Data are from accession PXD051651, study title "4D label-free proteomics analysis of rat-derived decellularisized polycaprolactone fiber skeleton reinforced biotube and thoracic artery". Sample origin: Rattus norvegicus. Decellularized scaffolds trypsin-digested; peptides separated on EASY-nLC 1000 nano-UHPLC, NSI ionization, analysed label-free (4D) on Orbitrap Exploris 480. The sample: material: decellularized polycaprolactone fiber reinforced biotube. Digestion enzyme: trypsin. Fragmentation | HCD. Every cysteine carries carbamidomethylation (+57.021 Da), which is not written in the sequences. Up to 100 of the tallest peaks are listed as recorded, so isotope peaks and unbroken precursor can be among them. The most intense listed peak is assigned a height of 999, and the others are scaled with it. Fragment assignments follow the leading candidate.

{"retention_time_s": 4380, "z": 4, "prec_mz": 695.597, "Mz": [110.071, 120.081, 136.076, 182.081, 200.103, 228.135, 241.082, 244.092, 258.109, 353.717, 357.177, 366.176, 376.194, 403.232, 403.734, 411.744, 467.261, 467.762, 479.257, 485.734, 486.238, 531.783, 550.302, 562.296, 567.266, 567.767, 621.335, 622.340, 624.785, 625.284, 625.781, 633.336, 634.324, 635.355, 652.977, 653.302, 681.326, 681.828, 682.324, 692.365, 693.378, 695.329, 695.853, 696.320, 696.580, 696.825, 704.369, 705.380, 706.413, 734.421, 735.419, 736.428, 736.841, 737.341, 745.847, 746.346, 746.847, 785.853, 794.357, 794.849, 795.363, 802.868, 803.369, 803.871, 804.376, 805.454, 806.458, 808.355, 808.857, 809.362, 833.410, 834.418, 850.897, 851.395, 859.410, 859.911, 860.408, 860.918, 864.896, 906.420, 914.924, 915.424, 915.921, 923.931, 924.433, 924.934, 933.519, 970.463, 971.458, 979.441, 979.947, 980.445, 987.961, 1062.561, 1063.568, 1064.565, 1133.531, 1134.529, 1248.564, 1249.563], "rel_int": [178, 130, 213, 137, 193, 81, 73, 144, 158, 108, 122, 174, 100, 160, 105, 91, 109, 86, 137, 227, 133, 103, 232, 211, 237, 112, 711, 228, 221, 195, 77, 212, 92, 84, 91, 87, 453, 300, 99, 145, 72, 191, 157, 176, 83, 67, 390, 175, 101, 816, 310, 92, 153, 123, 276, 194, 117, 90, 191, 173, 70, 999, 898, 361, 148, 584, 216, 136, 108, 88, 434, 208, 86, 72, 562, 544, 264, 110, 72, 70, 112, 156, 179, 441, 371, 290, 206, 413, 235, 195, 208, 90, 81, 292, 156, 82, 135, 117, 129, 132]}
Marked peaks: [(802.868, "y14^2"), (803.369, "y14^2 M+1"), (734.421, "b7"), (621.335, "b6"), (805.454, "b8"), (859.410, "y15^2"), (859.911, "y15^2 M+1"), (681.326, "y12^2"), (923.931, "y16^2"), (833.410, "y8"), (970.463, "y9"), (704.369, "y7"), (924.433, "y16^2 M+1"), (803.871, "y14^2 M+2"), (735.419, "b7 M+1"), (681.828, "y12^2 M+1"), (1062.561, "b10"), (924.934, "y16^2 M+2"), (745.847, "y13^2"), (860.408, "y15^2 M+2"), (567.266, "y10^2"), (971.458, "y9 M+1"), (550.302, "b5"), (622.340, "b6 M+1"), (485.734, "y9^2"), (624.785, "y11^2"), (806.458, "b8 M+1"), (136.076, "imm. Y"), (633.336, "y6"), (562.296, "y5"), (834.418, "y8 M+1"), (979.947, "y17-NH3^2 M+1"), (933.519, "b9"), (625.284, "y11^2 M+1"), (979.441, "y17-NH3^2"), (746.346, "y13^2 M+1"), (200.103, "int(AQ)"), (794.357, "y14-NH3^2"), (915.921, "y16-NH3^2 M+1"), (110.071, "imm. H"), (366.176, "b3"), (403.232, "b8^2"), (258.109, "int(QE)"), (1063.568, "b10 M+1"), (915.424, "y16-NH3^2"), (736.841, "y13-H2O^2"), (804.376, "y14^2 M+3"), (244.092, "int(NE)"), (479.257, "b4"), (1133.531, "y10"), (486.238, "y9^2 M+1"), (1249.563, "y11 M+1"), (1248.564, "y11"), (737.341, "y13-H2O^2 M+1"), (357.177, "int(ELN)"), (746.847, "y13^2 M+2"), (1134.529, "y10 M+1"), (914.924, "y16-H2O^2"), (567.767, "y10^2 M+1"), (467.261, "b9^2"), (403.734, "b8^2 M+1"), (531.783, "b10^2"), (376.194, "y3"), (682.324, "y12^2 M+2"), (736.428, "b7 M+2"), (980.445, "y17-NH3^2 M+2"), (850.897, "y15-NH3^2"), (467.762, "b9^2 M+1"), (1064.565, "b10 M+2"), (987.961, "y17^2"), (228.135, "int(LN)"), (625.781, "y11^2 M+2"), (851.395, "y15-NH3^2 M+1")]
Peptide candidates:
1. VEHIAALAQELNELDYHEAASVNSR (confidence 99%)
Modifications: none | Chemical formula: C119H187N35O42 | Theoretical neutral mass: 2778.3573 Da | Bonds covered: 19 of 24 | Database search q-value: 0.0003 | Protein match: Actinin alpha 3, isoform CRA_a (Actn3, F7FM00) | Protein's organism: Rattus norvegicus | Neutral mass: 2778.359 Da